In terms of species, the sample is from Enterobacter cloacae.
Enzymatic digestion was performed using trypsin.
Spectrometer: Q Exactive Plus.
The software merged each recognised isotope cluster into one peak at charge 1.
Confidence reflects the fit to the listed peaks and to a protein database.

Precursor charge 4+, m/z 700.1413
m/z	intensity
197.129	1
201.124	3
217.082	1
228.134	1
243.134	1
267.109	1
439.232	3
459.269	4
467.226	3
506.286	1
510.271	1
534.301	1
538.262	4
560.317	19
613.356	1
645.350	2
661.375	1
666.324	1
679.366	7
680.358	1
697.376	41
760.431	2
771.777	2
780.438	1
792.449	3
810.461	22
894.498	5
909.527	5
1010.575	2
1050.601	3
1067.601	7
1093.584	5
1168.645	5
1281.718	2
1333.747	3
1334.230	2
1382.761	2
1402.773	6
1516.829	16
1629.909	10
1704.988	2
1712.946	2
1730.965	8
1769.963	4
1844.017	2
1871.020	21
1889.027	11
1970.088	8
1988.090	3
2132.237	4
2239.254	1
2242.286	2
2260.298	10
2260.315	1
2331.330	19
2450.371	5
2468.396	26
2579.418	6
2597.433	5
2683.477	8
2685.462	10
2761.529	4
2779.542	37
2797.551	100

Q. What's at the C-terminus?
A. Arginine (R)

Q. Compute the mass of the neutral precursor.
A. 2796.536 Da, from (m/z − 1.00728) × 4.

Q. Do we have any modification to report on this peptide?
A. No, none.

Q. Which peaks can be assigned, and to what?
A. [(197.129, "internal PV"), (201.124, "b2+"), (217.082, "internal SE"), (228.134, "internal IN"), (267.109, "internal EH"), (439.232, "a4+"), (459.269, "y4+"), (467.226, "b4+"), (506.286, "b14+++"), (510.271, "a5+"), (534.301, "y10++"), (538.262, "b5+"), (560.317, "y5+"), (645.350, "b12++"), (666.324, "b6+"), (679.366, "y6-H2O+"), (680.358, "y6-NH3+"), (697.376, "y6+"), (780.438, "b22+++"), (792.449, "y7-H2O+"), (810.461, "y7+"), (894.498, "b17++"), (909.527, "y8+"), (1010.575, "y9+"), (1067.601, "y10+"), (1093.584, "b10+"), (1168.645, "y11+"), (1281.718, "y12+"), (1333.747, "y25-H2O++"), (1334.230, "y25-NH3++"), (1402.773, "b13+"), (1516.829, "b14+"), (1629.909, "b15+"), (1704.988, "y16+"), (1712.946, "b16-H2O+"), (1730.965, "b16+"), (1769.963, "b17-H2O+"), (1871.020, "b18-H2O+"), (1889.027, "b18+"), (1970.088, "b19-H2O+"), (1988.090, "b19+"), (2132.237, "y20+"), (2242.286, "y21-H2O+"), (2260.298, "y21+"), (2331.330, "y22+"), (2450.371, "y23-H2O+"), (2468.396, "y23+"), (2579.418, "y24-H2O+"), (2597.433, "y24+"), (2797.551, "precursor+")]

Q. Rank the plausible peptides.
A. LSEHAQSALRPVINLTGTVLHTNLGR, confident, 99%

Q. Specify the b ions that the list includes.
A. b2, b4, b5, b6, b10, b12, b13, b14, b15, b16, b17, b18, b19 and b22.